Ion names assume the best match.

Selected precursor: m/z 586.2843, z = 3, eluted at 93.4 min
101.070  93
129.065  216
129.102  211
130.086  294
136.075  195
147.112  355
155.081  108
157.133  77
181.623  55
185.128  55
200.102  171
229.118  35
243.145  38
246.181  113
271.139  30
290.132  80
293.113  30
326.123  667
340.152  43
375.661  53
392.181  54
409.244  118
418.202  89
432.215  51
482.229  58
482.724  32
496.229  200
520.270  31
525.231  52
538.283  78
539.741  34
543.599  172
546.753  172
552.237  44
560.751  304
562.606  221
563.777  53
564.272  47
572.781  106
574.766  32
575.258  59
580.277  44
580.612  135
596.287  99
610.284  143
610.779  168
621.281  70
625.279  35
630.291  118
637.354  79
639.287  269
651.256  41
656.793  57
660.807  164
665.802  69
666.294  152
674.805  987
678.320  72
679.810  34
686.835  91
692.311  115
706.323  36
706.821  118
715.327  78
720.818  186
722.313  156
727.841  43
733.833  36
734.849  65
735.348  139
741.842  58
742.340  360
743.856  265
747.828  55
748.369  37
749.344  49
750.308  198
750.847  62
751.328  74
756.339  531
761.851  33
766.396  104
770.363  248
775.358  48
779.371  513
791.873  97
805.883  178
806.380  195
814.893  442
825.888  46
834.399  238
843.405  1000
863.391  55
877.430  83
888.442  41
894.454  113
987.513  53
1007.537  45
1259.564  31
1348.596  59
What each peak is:
147.112  y1 +K
246.181  y2 +V
409.244  y3 +Y
538.283  y4 +E
637.354  y5 +V
766.396  y6 +E
894.454  y7 +Q
1007.537  y8 +I
630.291  y10++ +D(+37.95)V
686.835  y11++ +L
743.856  y12++ +N
779.371  y13++ +A
814.893  y14++ +A
543.599  y14+++
843.405  y15++ +G
562.606  y15+++
129.065  b2 +AG
200.102  b3 +A
271.139  b4 +A
750.308  b8
863.391  b9 +I
1348.596  b13
129.102  y1-H2O
130.086  y1-NH3
520.270  y4-H2O
877.430  y7-NH3
621.281  y10-H2O++
678.320  y11-NH3++
734.849  y12-H2O++
735.348  y12-NH3++
770.363  y13-H2O++
805.883  y14-H2O++
806.380  y14-NH3++
834.399  y15-H2O++
101.070  a2
243.145  a4
722.313  a8
580.277  prec-H2O+++
580.612  prec-NH3+++
229.118  int. EV
293.113  int. EY
392.181  int. VEY
136.075  imm(Y)
Best match: AGAANLDVIQEVEYVK + a calcium ion in place of two protons (+37.947 Da) (site open) 90%
Measured neutral mass: 1755.831 Da

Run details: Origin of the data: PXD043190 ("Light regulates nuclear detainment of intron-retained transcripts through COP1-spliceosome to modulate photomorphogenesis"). Taxonomy: Arabidopsis thaliana. Digestion of the proteins employed trypsin. How were the spectra acquired? On Orbitrap Fusion, using HCD.